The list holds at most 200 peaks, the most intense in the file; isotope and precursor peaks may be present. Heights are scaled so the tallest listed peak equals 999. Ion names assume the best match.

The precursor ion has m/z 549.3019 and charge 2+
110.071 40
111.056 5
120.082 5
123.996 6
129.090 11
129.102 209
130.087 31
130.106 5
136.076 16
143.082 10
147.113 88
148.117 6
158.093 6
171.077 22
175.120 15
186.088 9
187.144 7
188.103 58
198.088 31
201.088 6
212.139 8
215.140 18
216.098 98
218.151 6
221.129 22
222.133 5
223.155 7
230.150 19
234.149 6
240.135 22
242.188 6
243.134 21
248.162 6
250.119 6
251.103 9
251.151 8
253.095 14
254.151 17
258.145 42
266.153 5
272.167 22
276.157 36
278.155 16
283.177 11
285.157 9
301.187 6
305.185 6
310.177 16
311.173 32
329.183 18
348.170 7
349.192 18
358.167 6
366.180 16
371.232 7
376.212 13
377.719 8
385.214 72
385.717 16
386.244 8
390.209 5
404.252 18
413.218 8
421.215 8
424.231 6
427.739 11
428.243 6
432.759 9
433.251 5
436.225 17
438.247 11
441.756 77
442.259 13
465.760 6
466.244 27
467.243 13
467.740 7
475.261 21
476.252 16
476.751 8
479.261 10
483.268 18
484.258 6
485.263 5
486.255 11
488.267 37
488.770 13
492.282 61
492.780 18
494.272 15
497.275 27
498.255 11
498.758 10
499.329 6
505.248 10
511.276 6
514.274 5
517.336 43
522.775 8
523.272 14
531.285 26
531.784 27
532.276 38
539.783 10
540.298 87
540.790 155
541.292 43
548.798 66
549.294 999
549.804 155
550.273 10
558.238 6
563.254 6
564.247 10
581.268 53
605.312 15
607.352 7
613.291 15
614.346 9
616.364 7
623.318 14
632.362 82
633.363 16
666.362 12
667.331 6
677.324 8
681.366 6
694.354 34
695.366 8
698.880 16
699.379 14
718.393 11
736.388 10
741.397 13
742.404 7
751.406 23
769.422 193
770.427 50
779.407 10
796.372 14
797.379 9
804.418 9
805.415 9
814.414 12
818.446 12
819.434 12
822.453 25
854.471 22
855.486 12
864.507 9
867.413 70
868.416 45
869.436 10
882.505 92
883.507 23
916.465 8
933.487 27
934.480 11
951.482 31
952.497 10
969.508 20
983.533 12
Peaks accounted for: 147.11 = y1 +K; 276.16 = y2 +E; 404.25 = y3 +K; 517.34 = y4 +L; 632.36 = y5 +N[Deamidated]; 769.42 = y6 +H; 385.21 = y6^2+; 882.51 = y7 +L; 441.76 = y7^2+; 492.28 = y8^2+ +T; 216.10 = b2 +NT; 329.18 = b3 +L; 466.24 = b4 +H; 581.27 = b5 +N[Deamidated]; 694.35 = b6 +L; 822.45 = b7 +K; 951.48 = b8 +E; 476.25 = b8^2+; 129.10 = y1-H2O; 130.09 = y1-NH3; 258.15 = y2-H2O; 386.24 = y3-H2O; 499.33 = y4-H2O; 614.35 = y5-H2O; 751.41 = y6-H2O; 376.21 = y6-H2O^2+; 198.09 = b2-H2O; 311.17 = b3-H2O; 563.25 = b5-H2O; 564.25 = b5-NH3; 677.32 = b6-NH3; 805.42 = b7-NH3; 933.49 = b8-H2O; 188.10 = a2; 301.19 = a3; 438.25 = a4; 666.36 = a6; 540.30 = parent-H2O^2+; 540.79 = parent-NH3^2+; 187.14 = int TL-CO; 215.14 = int TL; 223.16 = int LH-CO; 242.19 = int LK; 251.15 = int LH; 253.10 = int HN[Deamidated]; 366.18 = int LHN[Deamidated]; 371.23 = int LKE; 479.26 = int LHN[Deamidated]L; 486.26 = int N[Deamidated]LKE; 494.27 = int HN[Deamidated]LK; 110.07 = immonium H; 130.11 = y1-H2O iso1; 148.12 = y1 iso1; 385.72 = y6^2+ iso1; 442.26 = y7^2+ iso1; 467.24 = b4 iso1; 476.75 = b8^2+ iso1; 492.78 = y8^2+ iso1; 541.29 = parent-NH3^2+ iso1; 633.36 = y5 iso1; 770.43 = y6 iso1; 883.51 = y7 iso1
Potential peptides:
1) NTLHN[Deamidated]LKEK, 0.99
Mods: deamidation on N5 | Formula: C47H80N14O16 | Precursor error: +1.4 ppm | Matched intensity: 48% | Cleavages seen: 8 of 8 | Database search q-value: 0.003 | From protein: Na(+)-translocating NADH-quinone reductase subunit B (nqrB, F0RB64) | Taxon: Cellulophaga lytica | Measured neutral mass: 1096.589 Da | Order taken from the database: none

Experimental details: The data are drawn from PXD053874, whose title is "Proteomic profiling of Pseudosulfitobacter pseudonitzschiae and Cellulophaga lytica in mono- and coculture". The study's record names Cellulophaga lytica and Pseudosulfitobacter pseudonitzschiae. Conditions of this sample: material: cells from agar colonies; medium: RMAR agar (1.2% agar). The digesting enzyme was trypsin. Which instrument and fragmentation? Orbitrap Exploris 480 and HCD.